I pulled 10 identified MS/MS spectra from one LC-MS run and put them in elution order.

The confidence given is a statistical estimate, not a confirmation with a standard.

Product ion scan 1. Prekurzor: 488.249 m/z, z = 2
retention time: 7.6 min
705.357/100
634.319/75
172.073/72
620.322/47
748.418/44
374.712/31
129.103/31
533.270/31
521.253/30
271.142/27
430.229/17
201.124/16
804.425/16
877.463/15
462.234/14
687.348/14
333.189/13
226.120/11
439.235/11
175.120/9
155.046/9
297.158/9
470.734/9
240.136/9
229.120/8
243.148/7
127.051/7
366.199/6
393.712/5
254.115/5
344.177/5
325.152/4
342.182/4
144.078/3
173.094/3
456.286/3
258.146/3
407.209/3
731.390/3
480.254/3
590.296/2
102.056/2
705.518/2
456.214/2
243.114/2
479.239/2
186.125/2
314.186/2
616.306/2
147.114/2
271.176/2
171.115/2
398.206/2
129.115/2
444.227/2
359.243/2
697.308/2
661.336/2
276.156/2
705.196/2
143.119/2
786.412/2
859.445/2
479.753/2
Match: GNVATAEGTR
Est. probability: 99%
Bond coverage: 7 of 9 | Stretches of unproven order: G1-N2, G8-T9
Assigned peaks: 102.06 is imm. E, 129.12 is imm. R, 143.12 is internal-VA-CO, 144.08 is a2, 155.05 is b2-NH3, 171.12 is internal-VA, 172.07 is b2, 173.09 is internal-AT, 175.12 is y1, 243.15 is a3, 254.12 is b3-NH3, 271.14 is b3, 314.19 is a4, 325.15 is b4-NH3, 333.19 is y3, 342.18 is b4, 344.18 is y7-H2O++, 393.71 is y8-H2O++, 444.23 is y4-H2O, 462.23 is y4, 479.24 is prec-H2O++, 533.27 is y5, 616.31 is y6-H2O, 634.32 is y6, 687.35 is y7-H2O, 705.36 is y7, 786.41 is y8-H2O, 804.43 is y8

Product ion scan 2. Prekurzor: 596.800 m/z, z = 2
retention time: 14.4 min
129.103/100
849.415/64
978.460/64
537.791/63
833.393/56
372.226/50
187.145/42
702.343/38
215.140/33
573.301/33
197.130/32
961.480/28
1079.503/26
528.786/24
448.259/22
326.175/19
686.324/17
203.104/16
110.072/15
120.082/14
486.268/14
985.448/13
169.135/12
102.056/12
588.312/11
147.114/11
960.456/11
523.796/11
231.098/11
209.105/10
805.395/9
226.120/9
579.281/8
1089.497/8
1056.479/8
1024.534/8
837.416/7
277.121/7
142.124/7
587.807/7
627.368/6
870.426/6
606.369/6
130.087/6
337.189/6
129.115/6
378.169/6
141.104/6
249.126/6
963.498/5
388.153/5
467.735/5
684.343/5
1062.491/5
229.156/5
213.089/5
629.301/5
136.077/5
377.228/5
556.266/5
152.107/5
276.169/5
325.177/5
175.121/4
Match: LTEFESNPQK
Est. probability: 99%
Bond coverage: 8 of 9 | Protein: Stage IV sporulation protein A (SAMN02745219_02031, A0A1M6HIP2) | Protein positions: 429-438 | Stretches of unproven order: P8-Q9
Assigned peaks: 102.06 is imm. E, 120.08 is imm. F, 129.10 is y1-H2O, 130.09 is y1-NH3, 147.11 is y1, 187.15 is a2, 197.13 is b2-H2O, 203.10 is internal-TE-CO, 213.09 is internal-TE-H2O, 215.14 is b2, 226.12 is internal-PQ, 231.10 is internal-TE, 249.13 is internal-EF-CO, 277.12 is internal-EF, 326.18 is b3-H2O, 372.23 is y3, 378.17 is internal-TEF, 486.27 is y4, 573.30 is y5, 684.34 is y6-H2O, 702.34 is y6, 849.42 is y7, 960.46 is y8-H2O, 978.46 is y8, 1062.49 is y9-NH3, 1079.50 is y9

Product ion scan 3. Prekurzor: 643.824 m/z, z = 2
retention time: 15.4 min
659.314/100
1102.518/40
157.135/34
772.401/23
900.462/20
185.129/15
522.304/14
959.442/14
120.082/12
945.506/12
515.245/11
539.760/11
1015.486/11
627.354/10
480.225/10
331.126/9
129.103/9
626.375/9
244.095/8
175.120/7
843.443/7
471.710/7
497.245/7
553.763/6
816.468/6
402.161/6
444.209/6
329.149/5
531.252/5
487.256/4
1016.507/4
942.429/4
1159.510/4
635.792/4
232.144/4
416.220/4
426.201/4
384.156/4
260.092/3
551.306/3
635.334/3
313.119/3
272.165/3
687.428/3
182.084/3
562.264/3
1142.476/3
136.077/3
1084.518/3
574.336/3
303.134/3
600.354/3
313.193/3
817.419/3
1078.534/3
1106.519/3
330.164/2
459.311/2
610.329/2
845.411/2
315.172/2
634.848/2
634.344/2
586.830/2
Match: AISDGALPSNEGR
Est. probability: 99%
Bond coverage: 9 of 12 | Protein: Alanine--tRNA ligase (alaS, A0A1M6ID53) | Protein positions: 283-295 | Stretches of unproven order: A1-I2, S9-E11
Assigned peaks: 157.14 is a2, 175.12 is y1, 185.13 is b2, 232.14 is y2, 244.10 is internal-NE, 272.17 is b3, 313.12 is internal-SNE-H2O, 330.16 is y6++, 331.13 is internal-SNE, 426.20 is b5-H2O, 444.21 is b5, 487.26 is a6, 497.25 is b6-H2O, 515.25 is b6, 562.26 is y5, 610.33 is b7-H2O, 659.31 is y6, 772.40 is y7, 843.44 is y8, 900.46 is y9, 1015.49 is y10, 1084.52 is y11-H2O, 1102.52 is y11

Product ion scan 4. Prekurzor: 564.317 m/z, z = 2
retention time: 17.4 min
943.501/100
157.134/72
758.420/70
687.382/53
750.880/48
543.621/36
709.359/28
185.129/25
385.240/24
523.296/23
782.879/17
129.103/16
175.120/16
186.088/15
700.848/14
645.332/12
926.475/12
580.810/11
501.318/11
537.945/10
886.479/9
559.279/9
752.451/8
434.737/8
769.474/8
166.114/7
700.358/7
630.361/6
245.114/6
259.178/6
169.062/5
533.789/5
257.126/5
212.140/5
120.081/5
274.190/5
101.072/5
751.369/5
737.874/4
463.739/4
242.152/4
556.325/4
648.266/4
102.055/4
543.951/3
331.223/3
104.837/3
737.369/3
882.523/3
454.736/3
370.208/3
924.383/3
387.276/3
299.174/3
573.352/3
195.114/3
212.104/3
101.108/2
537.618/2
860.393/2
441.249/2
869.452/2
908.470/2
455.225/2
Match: AIGQAGENLVR
Est. probability: 99%
Bond coverage: 9 of 10 | Protein: Aldehyde:ferredoxin oxidoreductase (SAMN02745219_01158, A0A1M6EA87) | Protein positions: 162-172 | Stretches of unproven order: A1-I2
Assigned peaks: 101.07 is imm. Q, 102.06 is imm. E, 157.13 is a2, 175.12 is y1, 185.13 is b2, 186.09 is internal-GQ, 242.15 is b3, 257.13 is internal-GQA, 274.19 is y2, 299.17 is internal-IGQ, 370.21 is b4, 387.28 is y3, 434.74 is y8-H2O++, 441.25 is b5, 463.74 is y9-NH3++, 501.32 is y4, 630.36 is y5, 687.38 is y6, 758.42 is y7, 869.45 is y8-NH3, 886.48 is y8, 926.48 is y9-NH3, 943.50 is y9

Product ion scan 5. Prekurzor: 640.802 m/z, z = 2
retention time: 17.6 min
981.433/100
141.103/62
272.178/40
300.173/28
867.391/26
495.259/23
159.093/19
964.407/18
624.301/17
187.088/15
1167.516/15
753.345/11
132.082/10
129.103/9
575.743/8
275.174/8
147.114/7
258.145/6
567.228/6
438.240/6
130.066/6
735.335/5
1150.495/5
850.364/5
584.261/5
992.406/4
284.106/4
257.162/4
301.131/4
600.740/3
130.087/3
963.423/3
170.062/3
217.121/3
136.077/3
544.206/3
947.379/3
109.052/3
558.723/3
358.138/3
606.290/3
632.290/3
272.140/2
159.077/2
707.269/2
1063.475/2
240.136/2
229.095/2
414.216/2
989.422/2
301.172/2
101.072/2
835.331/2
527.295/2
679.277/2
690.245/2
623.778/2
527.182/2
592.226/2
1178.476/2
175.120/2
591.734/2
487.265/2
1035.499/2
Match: LWNNEEGYQK
Est. probability: 99%
Bond coverage: 9 of 9 | Protein: Acetyl-CoA synthetase (SAMN02745219_02866, A0A1M6KFQ1) | Protein positions: 473-482 | Stretches of unproven order: none
Assigned peaks: 101.07 is imm. Q, 129.10 is y1-H2O, 130.09 is y1-NH3, 136.08 is imm. Y, 147.11 is y1, 159.09 is imm. W, 229.10 is internal-NN, 257.16 is y2-H2O, 258.15 is y2-NH3, 272.18 is a2, 275.17 is y2, 300.17 is b2, 301.13 is internal-WN, 358.14 is internal-NNE, 414.22 is b3, 438.24 is y3, 495.26 is y4, 575.74 is y9-NH3++, 584.26 is y9++, 606.29 is y5-H2O, 624.30 is y5, 632.29 is prec-NH3++, 735.34 is y6-H2O, 753.35 is y6, 850.36 is y7-NH3, 867.39 is y7, 963.42 is y8-H2O, 964.41 is y8-NH3, 981.43 is y8, 1150.50 is y9-NH3, 1167.52 is y9

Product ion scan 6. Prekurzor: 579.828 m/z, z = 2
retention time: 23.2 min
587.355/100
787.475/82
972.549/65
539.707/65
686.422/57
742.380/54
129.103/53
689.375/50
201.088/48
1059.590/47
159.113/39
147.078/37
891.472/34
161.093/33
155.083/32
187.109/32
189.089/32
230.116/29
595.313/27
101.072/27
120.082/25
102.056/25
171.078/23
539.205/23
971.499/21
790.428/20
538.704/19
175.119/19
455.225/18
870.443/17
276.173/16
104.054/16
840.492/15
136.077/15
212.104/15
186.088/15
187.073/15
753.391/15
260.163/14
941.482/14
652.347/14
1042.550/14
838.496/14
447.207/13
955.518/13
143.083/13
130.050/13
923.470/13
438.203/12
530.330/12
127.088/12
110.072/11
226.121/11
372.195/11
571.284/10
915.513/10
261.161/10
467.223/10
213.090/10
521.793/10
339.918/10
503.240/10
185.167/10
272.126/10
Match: VSGQTVGELIR
Est. probability: 90%
Bond coverage: 8 of 10 | Protein: Dihydroxy-acid dehydratase (ilvD, A0A1M6E5L9) | Protein positions: 340-350 | Stretches of unproven order: E8-I10
Assigned peaks: 101.07 is imm. Q, 102.06 is imm. E, 159.11 is a2, 175.12 is y1, 187.11 is b2, 226.12 is b3-H2O, 372.20 is b4, 455.23 is b5-H2O, 521.79 is y10-NH3++, 530.33 is y4, 587.36 is y5, 686.42 is y6, 787.48 is y7, 915.51 is y8, 955.52 is y9-NH3, 972.55 is y9, 1042.55 is y10-NH3, 1059.59 is y10

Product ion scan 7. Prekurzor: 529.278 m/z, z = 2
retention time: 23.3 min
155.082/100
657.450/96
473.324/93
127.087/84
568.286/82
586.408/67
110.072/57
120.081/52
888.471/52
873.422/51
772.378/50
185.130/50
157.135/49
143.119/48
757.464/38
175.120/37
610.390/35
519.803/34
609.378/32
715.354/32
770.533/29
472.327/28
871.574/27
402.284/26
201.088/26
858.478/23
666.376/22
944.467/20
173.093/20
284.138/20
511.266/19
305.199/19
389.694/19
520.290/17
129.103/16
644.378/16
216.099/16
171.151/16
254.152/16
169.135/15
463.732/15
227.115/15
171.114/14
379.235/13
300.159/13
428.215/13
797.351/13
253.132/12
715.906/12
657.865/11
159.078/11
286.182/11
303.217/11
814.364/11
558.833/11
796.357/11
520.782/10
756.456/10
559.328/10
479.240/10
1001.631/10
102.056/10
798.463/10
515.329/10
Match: LATGFGGGLGHA
Est. probability: 99%
Bond coverage: 8 of 11 | Protein: C_GCAxxG_C_C family probable redox protein (SAMN02745219_02990, A0A1M6KWE7) | Protein positions: 46-57 | Stretches of unproven order: G7-L9, H11-A12
Assigned peaks: 110.07 is imm. H, 120.08 is imm. F, 157.14 is a2, 185.13 is b2, 227.12 is y2, 284.14 is y3, 286.18 is b3, 428.22 is y10-H2O++, 463.73 is y11-H2O++, 511.27 is y6, 568.29 is y7, 715.35 is y8, 772.38 is y9, 873.42 is y10, 944.47 is y11

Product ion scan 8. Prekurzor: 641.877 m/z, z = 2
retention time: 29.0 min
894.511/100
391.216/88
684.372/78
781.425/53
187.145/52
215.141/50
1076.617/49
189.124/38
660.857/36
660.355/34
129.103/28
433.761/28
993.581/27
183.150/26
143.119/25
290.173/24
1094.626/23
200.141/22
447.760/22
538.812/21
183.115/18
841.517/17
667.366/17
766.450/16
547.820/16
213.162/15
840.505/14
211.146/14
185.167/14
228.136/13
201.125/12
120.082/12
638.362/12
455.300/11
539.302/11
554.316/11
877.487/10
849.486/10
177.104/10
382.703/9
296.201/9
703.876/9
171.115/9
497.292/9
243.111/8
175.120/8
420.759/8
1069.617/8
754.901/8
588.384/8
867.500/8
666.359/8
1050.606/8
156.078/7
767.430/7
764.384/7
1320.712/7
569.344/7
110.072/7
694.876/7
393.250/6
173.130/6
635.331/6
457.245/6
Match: NLKVNDPIVTIG
Est. probability: 99%
Bond coverage: 8 of 11 | Protein: Preprotein translocase subunit YajC (SAMN02745219_01929, A0A1M6H7J4) | Protein positions: 39-50 | Stretches of unproven order: N1-L2, K3-V4, I11-G12
Assigned peaks: 171.12 is y2-H2O, 173.13 is internal-VT-CO, 183.12 is internal-VT-H2O, 183.15 is internal-PI-CO, 185.17 is internal-IV-CO, 187.15 is internal-TI-CO, 189.12 is y2, 200.14 is a2, 201.13 is internal-VT, 211.15 is internal-PI, 213.16 is internal-IV, 215.14 is internal-TI, 228.14 is b2, 290.17 is y3, 382.70 is b7-NH3++, 391.22 is b7++, 447.76 is b8++, 455.30 is b4, 457.25 is internal-KVND, 497.29 is b9++, 538.81 is b10-H2O++, 539.30 is b10-NH3++, 547.82 is b10++, 569.34 is b5, 666.36 is b6-H2O, 684.37 is b6, 781.43 is b7, 877.49 is b8-NH3, 894.51 is b8, 993.58 is b9, 1076.62 is b10-H2O, 1094.63 is b10

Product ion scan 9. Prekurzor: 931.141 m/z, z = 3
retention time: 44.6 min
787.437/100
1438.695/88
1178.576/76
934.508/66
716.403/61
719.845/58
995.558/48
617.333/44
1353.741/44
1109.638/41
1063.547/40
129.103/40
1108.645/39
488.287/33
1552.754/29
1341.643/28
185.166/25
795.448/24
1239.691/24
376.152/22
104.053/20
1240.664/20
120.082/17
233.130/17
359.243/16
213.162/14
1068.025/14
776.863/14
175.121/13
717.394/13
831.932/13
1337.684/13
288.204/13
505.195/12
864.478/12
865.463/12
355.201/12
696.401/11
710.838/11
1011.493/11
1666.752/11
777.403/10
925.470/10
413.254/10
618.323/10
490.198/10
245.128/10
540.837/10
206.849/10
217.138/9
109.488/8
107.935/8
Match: GKINPEGVSLIMNPYDEFAVEEALR
Est. probability: 98%
Bond coverage: 17 of 24 | Stretches of unproven order: G1-N4, P5-V8, S9-L10
Assigned peaks: 104.05 is imm. M, 120.08 is imm. F, 175.12 is y1, 288.20 is y2, 359.24 is y3, 376.15 is internal-PYD, 413.25 is b4, 488.29 is y4, 490.20 is internal-NPYD, 505.20 is internal-PYDE, 617.33 is y5, 710.84 is y12-H2O++, 716.40 is y6, 717.39 is b14-NH3++, 719.85 is y12++, 776.86 is y13++, 787.44 is y7, 795.45 is b8, 864.48 is b9-H2O, 865.46 is b9-NH3, 925.47 is prec-NH3+++, 934.51 is y8, 995.56 is b10, 1063.55 is y9, 1068.03 is y19-H2O++, 1108.65 is b11, 1178.58 is y10, 1239.69 is b12, 1341.64 is y11, 1353.74 is b13, 1438.70 is y12, 1552.75 is y13, 1666.75 is y14-NH3

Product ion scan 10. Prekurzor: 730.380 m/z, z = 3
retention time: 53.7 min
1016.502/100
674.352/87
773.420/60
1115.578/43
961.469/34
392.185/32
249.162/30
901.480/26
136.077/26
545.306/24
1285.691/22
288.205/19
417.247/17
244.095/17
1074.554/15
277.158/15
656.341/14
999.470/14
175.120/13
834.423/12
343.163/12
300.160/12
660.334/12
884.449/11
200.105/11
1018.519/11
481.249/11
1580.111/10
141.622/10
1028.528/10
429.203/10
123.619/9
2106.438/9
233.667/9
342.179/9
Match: LYDLAEAQGLVDQVEQELR
Est. probability: 99%
Bond coverage: 13 of 18 | Protein: ATP synthase subunit delta (atpH, A0A1M6HNW3) | Protein positions: 14-32 | Stretches of unproven order: L1-Y2, L4-Q8
Assigned peaks: 136.08 is imm. Y, 175.12 is y1, 200.11 is internal-AQ, 244.10 is internal-DQ, 249.16 is a2, 277.16 is b2, 288.21 is y2, 300.16 is internal-DLA, 343.16 is internal-VDQ, 392.19 is b3, 417.25 is y3, 429.20 is internal-DLAE, 545.31 is y4, 656.34 is y5-H2O, 674.35 is y5, 773.42 is y6, 834.42 is y15-NH3++, 884.45 is y7-NH3, 901.48 is y7, 961.47 is b9, 1016.50 is y8, 1074.55 is b10, 1115.58 is y9, 1285.69 is y11

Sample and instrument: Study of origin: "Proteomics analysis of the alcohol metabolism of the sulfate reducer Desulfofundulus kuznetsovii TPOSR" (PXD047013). The sample under study is from Desulfofundulus sp. TPOSR. Recorded for this sample: strain: TPOSR (DSM 110707); genome: GCF_011393055.1; material: cells; treatment: methanol (20 mM) as electron donor; time: mid-exponential phase. Peptides were generated by digestion with trypsin. The instrument in this experiment was Orbitrap Exploris 480; ions were fragmented by HCD.